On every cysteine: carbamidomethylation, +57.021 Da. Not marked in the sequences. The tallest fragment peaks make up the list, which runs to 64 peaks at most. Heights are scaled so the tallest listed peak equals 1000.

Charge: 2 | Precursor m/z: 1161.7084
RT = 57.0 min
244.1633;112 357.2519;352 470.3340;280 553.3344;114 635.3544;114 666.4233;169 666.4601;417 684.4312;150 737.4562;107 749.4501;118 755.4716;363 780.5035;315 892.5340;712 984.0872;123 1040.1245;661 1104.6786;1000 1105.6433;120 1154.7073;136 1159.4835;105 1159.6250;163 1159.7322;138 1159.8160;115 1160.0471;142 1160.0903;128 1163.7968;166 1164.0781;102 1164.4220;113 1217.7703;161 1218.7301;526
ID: LLSGVTIAHGGVIPNINPVLLPK
Conf.: fairly confident
Alternative assignments: n/a
Formula: C108H184N28O28; Calculated mass: 2321.3835 Da; Share of listed intensity explained: 79%; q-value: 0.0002; Protein: Histone H2A (LOC123448093, A0A8I6WGR4); Location: 103-125; Measured neutral mass: 2321.402 Da
Interpreted peaks:
244.1633;112(y2) 357.2519;352(y3) 470.3340;280(y4) 553.3344;114(b6-H2O) 635.3544;114(internal-PNINPV) 666.4233;169(b7-H2O) 666.4601;417(y6) 684.4312;150(b7) 737.4562;107(b8-H2O) 749.4501;118(unassigned) 755.4716;363(b8) 780.5035;315(y7) 892.5340;712(b9) 984.0872;123(unassigned) 1040.1245;661(b21++) 1104.6786;1000(y10) 1105.6433;120(b12) 1154.7073;136(unassigned) 1159.4835;105(unassigned) 1159.6250;163(unassigned) 1159.7322;138(unassigned) 1159.8160;115(unassigned) 1160.0471;142(unassigned) 1160.0903;128(unassigned) 1163.7968;166(unassigned) 1164.0781;102(unassigned) 1164.4220;113(unassigned) 1217.7703;161(y11) 1218.7301;526(b13)

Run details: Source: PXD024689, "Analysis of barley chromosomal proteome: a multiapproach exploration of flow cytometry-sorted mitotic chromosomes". Sample organism: Hordeum vulgare. Experimental condition: strain: Morex. The digestion used trypsin. The instrument used was maXis.